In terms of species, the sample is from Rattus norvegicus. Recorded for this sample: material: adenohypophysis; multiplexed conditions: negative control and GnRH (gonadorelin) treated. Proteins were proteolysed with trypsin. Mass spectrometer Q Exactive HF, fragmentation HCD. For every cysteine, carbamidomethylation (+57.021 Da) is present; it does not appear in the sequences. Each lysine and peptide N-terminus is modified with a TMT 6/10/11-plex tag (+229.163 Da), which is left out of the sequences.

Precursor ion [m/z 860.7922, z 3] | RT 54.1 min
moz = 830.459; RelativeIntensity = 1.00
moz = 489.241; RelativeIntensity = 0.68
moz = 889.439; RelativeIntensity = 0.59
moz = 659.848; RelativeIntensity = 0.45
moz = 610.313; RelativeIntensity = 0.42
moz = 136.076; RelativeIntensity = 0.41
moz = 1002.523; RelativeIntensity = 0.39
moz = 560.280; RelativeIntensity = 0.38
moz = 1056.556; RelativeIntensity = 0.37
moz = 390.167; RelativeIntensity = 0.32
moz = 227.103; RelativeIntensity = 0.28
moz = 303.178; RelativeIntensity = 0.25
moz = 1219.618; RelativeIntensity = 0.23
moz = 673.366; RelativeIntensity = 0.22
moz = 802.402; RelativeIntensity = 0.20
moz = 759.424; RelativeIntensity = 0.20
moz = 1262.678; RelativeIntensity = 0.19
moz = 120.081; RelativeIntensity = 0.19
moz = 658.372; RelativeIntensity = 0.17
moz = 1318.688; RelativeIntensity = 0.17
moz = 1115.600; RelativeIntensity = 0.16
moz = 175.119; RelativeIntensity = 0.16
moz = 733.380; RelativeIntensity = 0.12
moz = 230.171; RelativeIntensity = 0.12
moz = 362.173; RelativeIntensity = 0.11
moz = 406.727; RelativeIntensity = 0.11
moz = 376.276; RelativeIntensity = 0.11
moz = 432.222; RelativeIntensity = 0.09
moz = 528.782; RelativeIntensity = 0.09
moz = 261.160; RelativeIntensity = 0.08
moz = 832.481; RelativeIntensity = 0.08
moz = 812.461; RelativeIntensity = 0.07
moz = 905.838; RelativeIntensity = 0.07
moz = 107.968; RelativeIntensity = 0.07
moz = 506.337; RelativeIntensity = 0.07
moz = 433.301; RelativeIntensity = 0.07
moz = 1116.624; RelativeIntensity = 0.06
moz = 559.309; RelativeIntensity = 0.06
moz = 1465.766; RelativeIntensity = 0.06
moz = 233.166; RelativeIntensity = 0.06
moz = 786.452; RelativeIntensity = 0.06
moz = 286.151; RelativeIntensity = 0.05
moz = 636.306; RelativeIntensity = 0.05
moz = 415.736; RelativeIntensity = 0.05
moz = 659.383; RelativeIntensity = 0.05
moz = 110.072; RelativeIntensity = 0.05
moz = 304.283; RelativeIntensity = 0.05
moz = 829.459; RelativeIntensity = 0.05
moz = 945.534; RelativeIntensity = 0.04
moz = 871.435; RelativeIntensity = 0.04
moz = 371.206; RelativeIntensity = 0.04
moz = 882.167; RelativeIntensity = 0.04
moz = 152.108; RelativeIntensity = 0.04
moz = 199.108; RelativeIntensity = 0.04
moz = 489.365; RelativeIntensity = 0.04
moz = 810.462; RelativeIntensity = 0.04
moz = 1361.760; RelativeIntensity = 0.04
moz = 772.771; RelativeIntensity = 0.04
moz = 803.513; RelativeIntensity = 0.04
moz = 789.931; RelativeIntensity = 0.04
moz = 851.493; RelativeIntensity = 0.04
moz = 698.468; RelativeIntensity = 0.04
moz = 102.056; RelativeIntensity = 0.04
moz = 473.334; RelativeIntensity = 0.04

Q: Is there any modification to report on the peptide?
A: No, none to report.

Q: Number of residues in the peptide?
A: The peptide is 21 residues long.

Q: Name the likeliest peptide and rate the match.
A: SNQVTAPEYVFLISELAGEQR
Confidence: 99%

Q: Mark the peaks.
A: imm E = 102.056, imm F = 120.081, imm Y = 136.076, y1+ = 175.119, internal PE-CO = 199.108, internal PE = 227.103, tag ion = 230.171, internal FL-CO = 233.166, internal FL = 261.160, y2-NH3+ = 286.151, y2+ = 303.178, internal PEY = 390.167, y3+ = 432.222, y4+ = 489.241, b3+ = 559.309, y5+ = 560.280, internal PEYVF = 636.306, b4+ = 658.372, y6+ = 673.366, b5+ = 759.424, y7+ = 802.402, b6+ = 830.459, y8-H2O+ = 871.435, y8+ = 889.439, y9+ = 1002.523, b8+ = 1056.556, y10+ = 1115.600, b9+ = 1219.618, y11+ = 1262.678, b10+ = 1318.688, y12+ = 1361.760, b11+ = 1465.766

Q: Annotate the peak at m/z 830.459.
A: The peak at m/z 830.459 is assigned to b6+, which represents the first 6 residues (SNQVTA), charge 1+.